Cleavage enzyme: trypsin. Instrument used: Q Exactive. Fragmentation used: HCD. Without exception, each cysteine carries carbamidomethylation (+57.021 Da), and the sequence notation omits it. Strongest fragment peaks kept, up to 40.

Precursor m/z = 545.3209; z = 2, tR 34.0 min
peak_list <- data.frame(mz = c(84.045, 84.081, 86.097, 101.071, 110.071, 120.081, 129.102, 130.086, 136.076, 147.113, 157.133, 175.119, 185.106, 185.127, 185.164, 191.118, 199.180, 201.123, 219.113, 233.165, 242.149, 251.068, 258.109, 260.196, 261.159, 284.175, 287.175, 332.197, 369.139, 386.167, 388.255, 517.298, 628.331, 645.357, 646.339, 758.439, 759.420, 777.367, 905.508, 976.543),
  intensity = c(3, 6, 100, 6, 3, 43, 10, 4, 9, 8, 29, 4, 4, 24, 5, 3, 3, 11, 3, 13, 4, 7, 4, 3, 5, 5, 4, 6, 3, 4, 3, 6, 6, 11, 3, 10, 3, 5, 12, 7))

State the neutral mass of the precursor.
Neutral mass = 2 × (m/z − 1.00728) = 1088.627 Da.

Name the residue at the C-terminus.
Lysine [K].

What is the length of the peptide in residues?
A total of 9 residues.

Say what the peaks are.
y1 147.113
y2 260.196
y3 388.255
y4 517.298
y5 645.357
y6 758.439
y7 905.508
y8 976.543
b2 185.127
b3 332.197
y1-H2O 129.102
y1-NH3 130.086
y5-NH3 628.331
a2 157.133
int. AF-CO 191.118
int. AF 219.113
int. FL-CO 233.165
int. LQ 242.149
int. QE 258.109
int. FL 261.159
int. QEQ 386.167
immonium E-H2O 84.045
immonium K-NH3 84.081
immonium L/I 86.097
immonium Q 101.071
immonium F 120.081

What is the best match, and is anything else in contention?
IAFLQEQLK
ID confidence: confident

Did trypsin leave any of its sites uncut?
None present.

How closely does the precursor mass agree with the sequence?
The calculated m/z is 545.3188, so the error is +3.9 ppm.